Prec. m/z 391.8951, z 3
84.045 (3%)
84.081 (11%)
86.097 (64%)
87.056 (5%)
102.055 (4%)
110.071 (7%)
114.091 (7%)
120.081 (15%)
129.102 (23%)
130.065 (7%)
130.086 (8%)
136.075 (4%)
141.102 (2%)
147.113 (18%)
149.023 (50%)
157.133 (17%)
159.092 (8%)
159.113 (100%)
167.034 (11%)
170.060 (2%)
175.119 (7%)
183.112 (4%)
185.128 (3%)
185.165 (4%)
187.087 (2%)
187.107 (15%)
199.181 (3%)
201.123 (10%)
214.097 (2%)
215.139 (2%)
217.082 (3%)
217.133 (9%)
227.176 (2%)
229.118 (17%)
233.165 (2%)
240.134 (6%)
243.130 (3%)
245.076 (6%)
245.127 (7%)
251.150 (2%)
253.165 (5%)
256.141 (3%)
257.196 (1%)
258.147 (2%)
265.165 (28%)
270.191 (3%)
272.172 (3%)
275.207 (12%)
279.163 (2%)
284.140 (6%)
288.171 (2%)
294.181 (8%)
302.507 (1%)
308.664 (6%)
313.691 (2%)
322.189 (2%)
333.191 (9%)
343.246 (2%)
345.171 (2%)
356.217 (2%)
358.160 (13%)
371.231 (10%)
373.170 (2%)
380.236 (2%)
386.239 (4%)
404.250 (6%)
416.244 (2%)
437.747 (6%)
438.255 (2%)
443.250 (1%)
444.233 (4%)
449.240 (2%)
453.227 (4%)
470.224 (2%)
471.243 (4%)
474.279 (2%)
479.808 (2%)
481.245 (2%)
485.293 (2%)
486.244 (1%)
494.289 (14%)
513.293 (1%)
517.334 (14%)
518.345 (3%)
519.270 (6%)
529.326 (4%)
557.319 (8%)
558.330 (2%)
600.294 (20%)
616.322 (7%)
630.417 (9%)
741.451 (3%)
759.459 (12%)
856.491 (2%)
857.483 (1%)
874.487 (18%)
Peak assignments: imm(E-H2O) 84.05, imm(K-NH3) 84.08, imm(L/I) 86.10, imm(E) 102.06, y1-H2O+ 129.10, y1-NH3+ 130.09, y1+ 147.11, a2+ 159.11, b2+ 187.11, internal-IL-CO 199.18, internal-LD-CO 201.12, internal-DE-CO 217.08, internal-IL 227.18, internal-LD 229.12, internal-EK-H2O 240.13, internal-DE 245.08, y2-H2O+ 257.20, internal-EK 258.15, y2+ 275.21, internal-EIL 356.22, internal-LDE 358.16, y6-H2O++ 371.23, y6++ 380.24, y3-H2O+ 386.24, y3+ 404.25, y7++ 437.75, internal-LDEI 471.24, y8++ 494.29, y4+ 517.33, y5+ 630.42, y6-H2O+ 741.45, y6+ 759.46, y7+ 874.49
Peptide candidates:
  SVLDEILEKK, secure
PTMs: none
Molecular formula: C52H92N12O18
Monoisotopic mass: 1172.6653 Da
Mass error: -1.5 ppm
Share of listed intensity explained: 55%
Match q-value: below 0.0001
Residues whose order the peaks leave open: S1-V2

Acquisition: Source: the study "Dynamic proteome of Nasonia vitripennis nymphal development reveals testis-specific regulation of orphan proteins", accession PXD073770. The sample was prepared from Nasonia vitripennis. The enzyme used for digestion was trypsin. Mass spectrometer: Q Exactive HF.